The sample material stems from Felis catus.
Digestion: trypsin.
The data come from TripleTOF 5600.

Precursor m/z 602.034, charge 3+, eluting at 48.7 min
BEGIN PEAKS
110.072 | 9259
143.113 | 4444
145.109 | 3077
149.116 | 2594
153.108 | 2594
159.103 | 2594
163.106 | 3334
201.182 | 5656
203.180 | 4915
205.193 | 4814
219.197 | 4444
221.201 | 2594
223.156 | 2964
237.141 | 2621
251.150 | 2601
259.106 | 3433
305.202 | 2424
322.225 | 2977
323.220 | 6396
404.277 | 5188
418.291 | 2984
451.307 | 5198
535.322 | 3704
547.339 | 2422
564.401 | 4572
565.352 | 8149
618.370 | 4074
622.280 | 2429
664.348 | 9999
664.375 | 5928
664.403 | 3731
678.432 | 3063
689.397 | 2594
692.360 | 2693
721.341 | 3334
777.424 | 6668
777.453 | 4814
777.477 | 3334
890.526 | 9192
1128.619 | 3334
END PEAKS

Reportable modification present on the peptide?
Yes; an iTRAQ 8-plex tag on the N-terminus and an iTRAQ 8-plex tag on K10.

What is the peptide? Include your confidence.
[iTRAQ8plex]-VMELLVHLNK[iTRAQ8plex] (prob. 0.99)

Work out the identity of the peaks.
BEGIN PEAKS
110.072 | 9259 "imm H"
143.113 | 4444 "unknown"
145.109 | 3077 "unknown"
149.116 | 2594 "unknown"
153.108 | 2594 "unknown"
159.103 | 2594 "unknown"
163.106 | 3334 "unknown"
201.182 | 5656 "unknown"
203.180 | 4915 "unknown"
205.193 | 4814 "unknown"
219.197 | 4444 "unknown"
221.201 | 2594 "unknown"
223.156 | 2964 "unknown"
237.141 | 2621 "unknown"
251.150 | 2601 "unknown"
259.106 | 3433 "unknown"
305.202 | 2424 "unknown"
322.225 | 2977 "unknown"
323.220 | 6396 "unknown"
404.277 | 5188 "b1+"
418.291 | 2984 "unknown"
451.307 | 5198 "y1+"
535.322 | 3704 "b2+"
547.339 | 2422 "unknown"
564.401 | 4572 "unknown"
565.352 | 8149 "y2+"
618.370 | 4074 "unknown"
622.280 | 2429 "unknown"
664.348 | 9999 "unknown"
664.375 | 5928 "b3+"
664.403 | 3731 "unknown"
678.432 | 3063 "y3+"
689.397 | 2594 "unknown"
692.360 | 2693 "unknown"
721.341 | 3334 "unknown"
777.424 | 6668 "unknown"
777.453 | 4814 "b4+"
777.477 | 3334 "unknown"
890.526 | 9192 "b5+"
1128.619 | 3334 "unknown"
END PEAKS

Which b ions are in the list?
b1, b2, b3, b4 and b5.